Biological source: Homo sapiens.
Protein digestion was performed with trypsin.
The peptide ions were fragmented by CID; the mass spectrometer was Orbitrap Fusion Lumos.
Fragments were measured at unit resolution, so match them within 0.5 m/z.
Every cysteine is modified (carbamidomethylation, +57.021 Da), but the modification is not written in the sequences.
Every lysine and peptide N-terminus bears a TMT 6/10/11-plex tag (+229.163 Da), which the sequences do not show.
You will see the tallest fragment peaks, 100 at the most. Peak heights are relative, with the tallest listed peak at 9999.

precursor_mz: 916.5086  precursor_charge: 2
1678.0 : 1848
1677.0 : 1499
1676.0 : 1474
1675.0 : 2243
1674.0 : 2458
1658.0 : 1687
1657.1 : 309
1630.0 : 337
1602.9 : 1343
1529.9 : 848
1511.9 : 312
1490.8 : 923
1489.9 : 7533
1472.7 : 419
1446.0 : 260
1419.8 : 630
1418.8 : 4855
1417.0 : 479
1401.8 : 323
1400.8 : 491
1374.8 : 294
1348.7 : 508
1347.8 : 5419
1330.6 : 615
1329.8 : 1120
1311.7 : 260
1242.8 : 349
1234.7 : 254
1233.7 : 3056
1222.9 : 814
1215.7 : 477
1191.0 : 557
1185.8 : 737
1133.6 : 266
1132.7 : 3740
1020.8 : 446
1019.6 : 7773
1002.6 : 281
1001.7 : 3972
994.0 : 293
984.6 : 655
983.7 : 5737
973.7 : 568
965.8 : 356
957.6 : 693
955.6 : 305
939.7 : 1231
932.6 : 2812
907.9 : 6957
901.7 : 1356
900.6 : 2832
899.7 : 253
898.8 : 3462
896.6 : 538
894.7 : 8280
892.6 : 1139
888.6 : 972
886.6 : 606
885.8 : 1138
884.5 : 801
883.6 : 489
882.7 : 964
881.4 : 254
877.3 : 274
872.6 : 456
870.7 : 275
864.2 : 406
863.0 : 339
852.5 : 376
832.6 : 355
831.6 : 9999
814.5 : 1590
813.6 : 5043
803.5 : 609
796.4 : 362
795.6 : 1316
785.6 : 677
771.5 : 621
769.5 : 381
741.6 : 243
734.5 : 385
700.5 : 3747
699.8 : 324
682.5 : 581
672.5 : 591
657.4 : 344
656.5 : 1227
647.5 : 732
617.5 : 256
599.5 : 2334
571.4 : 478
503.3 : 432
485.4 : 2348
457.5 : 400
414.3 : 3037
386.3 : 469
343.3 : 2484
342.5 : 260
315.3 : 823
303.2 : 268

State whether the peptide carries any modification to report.
Negative.

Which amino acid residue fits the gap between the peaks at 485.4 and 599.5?
The distance between the peaks is 114.1, which fits the residue mass of asparagine (N), 114.0.

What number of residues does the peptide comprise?
The peptide has 16 residues.

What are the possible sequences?
LAANTLSTPSGSSLQR (high, 99%)

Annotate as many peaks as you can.
303.2 -> y_2, 315.3 -> a_1, 343.3 -> b_1, 386.3 -> a_2, 414.3 -> b_2, 457.5 -> a_3, 485.4 -> b_3, 503.3 -> y_4, 571.4 -> a_4, 599.5 -> b_4, 617.5 -> y_12^2+, 647.5 -> y_6, 672.5 -> a_5, 682.5 -> b_5-18, 700.5 -> b_5, 734.5 -> y_7, 785.6 -> a_6, 795.6 -> b_6-18, 796.4 -> b_6-18 M+1, 813.6 -> b_6, 831.6 -> y_8, 832.6 -> y_8 M+1, 872.6 -> a_7, 882.7 -> b_7-18, 900.6 -> b_7, 901.7 -> b_7 M+1, 907.9 -> parent-18^2+, 932.6 -> y_9, 973.7 -> a_8, 983.7 -> b_8-18, 1001.7 -> b_8, 1019.6 -> y_10, 1020.8 -> y_10 M+1, 1132.7 -> y_11, 1133.6 -> y_11 M+1, 1185.8 -> b_10, 1215.7 -> y_12-18, 1233.7 -> y_12, 1234.7 -> y_12 M+1, 1242.8 -> b_11, 1311.7 -> b_12-18, 1329.8 -> b_12, 1330.6 -> b_12 M+1, 1347.8 -> y_13, 1348.7 -> y_13 M+1, 1400.8 -> y_14-18, 1417.0 -> b_13, 1418.8 -> y_14, 1419.8 -> y_14 M+1, 1472.7 -> y_15-17, 1489.9 -> y_15, 1490.8 -> y_15 M+1, 1511.9 -> b_14-18, 1529.9 -> b_14, 1630.0 -> a_15, 1658.0 -> b_15

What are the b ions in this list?
b1, b2, b3, b4, b5, b6, b7, b8, b10, b11, b12, b13, b14 and b15.

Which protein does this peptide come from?
Biorientation of chromosomes in cell division protein 1-like 1 (BOD1L1, Q8NFC6), residues 1089 to 1104.